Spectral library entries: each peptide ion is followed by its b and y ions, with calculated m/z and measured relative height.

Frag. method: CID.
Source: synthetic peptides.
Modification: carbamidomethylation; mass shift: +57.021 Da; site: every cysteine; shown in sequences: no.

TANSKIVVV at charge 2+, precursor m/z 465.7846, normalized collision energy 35
173.092 13 b2
217.155 21 y2
279.205 1 y5++
287.135 1 b3
308.177 1 b6++
316.223 3 y3
357.711 11 b7++
374.167 3 b4
379.742 12 y7++
407.245 100 b8++
415.261 5 y8++
429.307 9 y4
502.262 4 b5
557.402 2 y5
615.346 7 b6
644.434 6 y6
714.414 44 b7
758.477 39 y7
813.483 95 b8
829.514 1 y8

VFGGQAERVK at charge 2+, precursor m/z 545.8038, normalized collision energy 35
246.181 4 y2
247.144 17 b2
304.166 4 b3
361.187 2 b4
365.714 1 y6++
394.225 8 y7++
402.282 21 y3
422.735 92 y8++
423.217 92 b8++
489.246 8 b5
496.270 100 y9++
531.325 25 y4
560.283 79 b6
602.362 29 y5
689.325 6 b7
730.421 10 y6
787.442 11 y7
844.464 90 y8
845.426 39 b8
944.495 21 b9
991.532 5 y9

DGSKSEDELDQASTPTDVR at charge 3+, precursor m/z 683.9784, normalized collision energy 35
194.595 1 b4++
195.111 1 y3++
238.111 1 b5++
260.088 1 b3
274.187 24 y2
294.161 9 y5++
344.685 2 y6++
360.146 1 b7++
388.183 3 b4
388.201 3 y7++
389.214 4 y3
423.719 1 y8++
424.667 2 b8++
475.215 1 b5
481.209 2 b9++
487.749 4 y9++
490.262 2 y4
538.723 11 b10++
545.262 6 y10++
587.315 100 y5
601.804 1 y11++
602.752 34 b11++
604.257 5 b6
638.270 72 b12++
666.326 36 y12++
681.786 1 b13++
688.362 3 y6
719.284 4 b7
723.839 70 y13++
732.310 38 b14++
775.394 70 y7
780.837 2 b15++
788.360 1 y14++
831.360 4 b16++
831.876 4 y15++
846.432 19 y8
848.327 10 b8
888.874 10 b17++
938.408 12 b18++
939.440 7 y17++
961.411 12 b9
974.490 4 y9
1076.438 10 b10
1089.517 2 y10
1204.496 3 b11
1275.534 3 b12
1331.644 1 y12
1362.566 1 b13
1446.671 1 y13
1463.613 2 b14